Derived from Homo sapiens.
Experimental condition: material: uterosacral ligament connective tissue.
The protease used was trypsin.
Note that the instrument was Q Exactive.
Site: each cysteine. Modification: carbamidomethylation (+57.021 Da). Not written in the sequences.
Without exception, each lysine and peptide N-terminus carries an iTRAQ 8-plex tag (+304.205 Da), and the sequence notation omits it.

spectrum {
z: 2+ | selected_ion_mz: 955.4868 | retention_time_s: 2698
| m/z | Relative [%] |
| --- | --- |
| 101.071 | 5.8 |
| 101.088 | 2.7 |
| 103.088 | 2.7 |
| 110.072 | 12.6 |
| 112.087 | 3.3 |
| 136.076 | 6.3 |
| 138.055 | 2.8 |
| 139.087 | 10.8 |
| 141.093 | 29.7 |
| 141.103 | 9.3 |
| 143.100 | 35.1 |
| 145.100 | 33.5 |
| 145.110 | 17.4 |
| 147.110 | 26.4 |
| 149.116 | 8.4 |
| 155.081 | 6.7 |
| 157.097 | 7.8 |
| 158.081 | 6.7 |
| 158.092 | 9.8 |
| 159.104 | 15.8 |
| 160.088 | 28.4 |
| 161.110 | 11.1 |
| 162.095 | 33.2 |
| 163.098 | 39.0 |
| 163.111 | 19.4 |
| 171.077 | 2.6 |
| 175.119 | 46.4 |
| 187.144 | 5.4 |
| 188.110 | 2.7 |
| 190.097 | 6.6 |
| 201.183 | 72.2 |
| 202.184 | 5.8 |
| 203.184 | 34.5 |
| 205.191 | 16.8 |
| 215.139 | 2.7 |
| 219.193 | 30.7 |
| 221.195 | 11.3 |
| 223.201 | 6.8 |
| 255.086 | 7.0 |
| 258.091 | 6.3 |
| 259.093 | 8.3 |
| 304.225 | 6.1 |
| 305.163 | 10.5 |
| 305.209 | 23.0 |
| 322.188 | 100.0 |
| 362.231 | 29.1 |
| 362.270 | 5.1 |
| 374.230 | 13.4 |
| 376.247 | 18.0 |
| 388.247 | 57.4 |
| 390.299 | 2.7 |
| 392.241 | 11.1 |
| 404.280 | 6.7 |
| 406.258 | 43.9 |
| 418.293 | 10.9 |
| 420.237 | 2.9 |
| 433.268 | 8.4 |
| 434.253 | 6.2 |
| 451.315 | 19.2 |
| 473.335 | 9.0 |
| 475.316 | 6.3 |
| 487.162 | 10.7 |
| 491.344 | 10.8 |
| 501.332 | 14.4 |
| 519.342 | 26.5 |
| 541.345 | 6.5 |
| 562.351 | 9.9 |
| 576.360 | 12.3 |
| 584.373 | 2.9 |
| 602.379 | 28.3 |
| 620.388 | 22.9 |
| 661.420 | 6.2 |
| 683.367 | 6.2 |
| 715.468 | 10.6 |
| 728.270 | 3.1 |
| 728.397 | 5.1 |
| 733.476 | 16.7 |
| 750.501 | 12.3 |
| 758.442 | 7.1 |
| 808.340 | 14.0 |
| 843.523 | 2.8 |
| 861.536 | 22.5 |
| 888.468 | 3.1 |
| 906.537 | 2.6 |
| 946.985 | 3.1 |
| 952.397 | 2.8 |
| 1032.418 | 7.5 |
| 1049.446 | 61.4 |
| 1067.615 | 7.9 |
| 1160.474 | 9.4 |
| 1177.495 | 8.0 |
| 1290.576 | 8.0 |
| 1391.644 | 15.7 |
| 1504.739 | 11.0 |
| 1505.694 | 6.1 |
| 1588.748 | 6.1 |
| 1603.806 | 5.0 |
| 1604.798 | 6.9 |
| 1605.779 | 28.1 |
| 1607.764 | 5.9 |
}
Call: TITLQPGSPCNDFR
Conf.: 0.99
Mods: only the fixed ones; Chemical formula: C75[13C]7H132N23[15N]O26S; Calculated mass: 1908.9671 Da; Precursor error: -4.2 ppm; Backbone bonds with an ion: 9 of 13; Neutral mass: 1908.959 Da
Peak assignments:
- 322.188: y2
- 1049.446: y9
- 175.119: y1
- 406.258: b1
- 602.379: b3-H2O
- 519.342: b2
- 620.388: b3
- 861.536: b5
- 733.476: b4
- 1391.644: y12
- 501.332: b2-H2O
- 808.340: y6
- 1504.739: y13
- 491.344: a2
- 487.162: int(PCND)
- 715.468: b4-H2O
- 305.163: y2-NH3
- 158.092: y1-NH3
- 1160.474: y10-NH3
- 1290.576: y11
- 1177.495: y10
- 1032.418: y9-NH3
- 101.071: imm. Q
- 112.087: imm. R-NH3
- 946.985: p-NH3++
- 843.523: b5-H2O
- 952.397: y8